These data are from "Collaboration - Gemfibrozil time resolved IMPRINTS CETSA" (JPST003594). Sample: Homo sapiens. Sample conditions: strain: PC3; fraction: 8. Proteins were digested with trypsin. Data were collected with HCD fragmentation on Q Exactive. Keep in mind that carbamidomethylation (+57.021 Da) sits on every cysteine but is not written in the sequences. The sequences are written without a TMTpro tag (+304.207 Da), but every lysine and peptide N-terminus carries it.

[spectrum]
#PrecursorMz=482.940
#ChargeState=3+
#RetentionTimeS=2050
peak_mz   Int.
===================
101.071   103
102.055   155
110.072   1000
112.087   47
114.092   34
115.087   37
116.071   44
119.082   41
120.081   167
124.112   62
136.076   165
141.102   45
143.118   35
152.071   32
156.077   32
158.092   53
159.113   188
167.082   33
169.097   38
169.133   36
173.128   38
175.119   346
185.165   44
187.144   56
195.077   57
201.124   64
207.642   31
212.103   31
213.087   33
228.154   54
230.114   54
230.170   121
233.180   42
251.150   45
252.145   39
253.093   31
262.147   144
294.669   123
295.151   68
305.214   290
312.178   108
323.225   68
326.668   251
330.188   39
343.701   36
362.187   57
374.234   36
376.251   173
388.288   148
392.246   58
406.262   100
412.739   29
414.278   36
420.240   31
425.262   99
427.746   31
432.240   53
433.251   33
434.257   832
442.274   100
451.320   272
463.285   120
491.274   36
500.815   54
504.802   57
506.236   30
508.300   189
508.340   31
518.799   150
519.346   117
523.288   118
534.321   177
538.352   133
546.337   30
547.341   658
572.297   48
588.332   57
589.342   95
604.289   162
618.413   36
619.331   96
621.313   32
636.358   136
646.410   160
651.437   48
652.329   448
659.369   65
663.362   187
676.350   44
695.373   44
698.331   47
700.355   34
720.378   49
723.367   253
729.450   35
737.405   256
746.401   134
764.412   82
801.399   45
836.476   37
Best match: ELVTQM(+15.99)IHR
Estimated probability: 99%
Also possible: -
Modified residues: oxidation on M6
Chemical formula: C56[13C]7H108N16[15N]2O18S
Neutral mass: 1445.798 Da
Interpreted peaks: imm Q at 101.071, imm E at 102.055, imm H at 110.072, imm R-NH3 at 112.087, y1-NH3 at 158.092, y1 at 175.119, y2-NH3 at 295.151, whole tag at 305.214, y2 at 312.178, a1 at 406.262, y3 at 425.262, b1 at 434.257, y4-CH4SO at 508.300, a2 at 519.346, b2 at 547.341, y4 at 572.297, a3 at 618.413, y5-CH4SO at 636.358, b3 at 646.410, y5 at 700.355, b4-H2O at 729.450, y6-CH4SO at 737.405, y6 at 801.399, y7-CH4SO at 836.476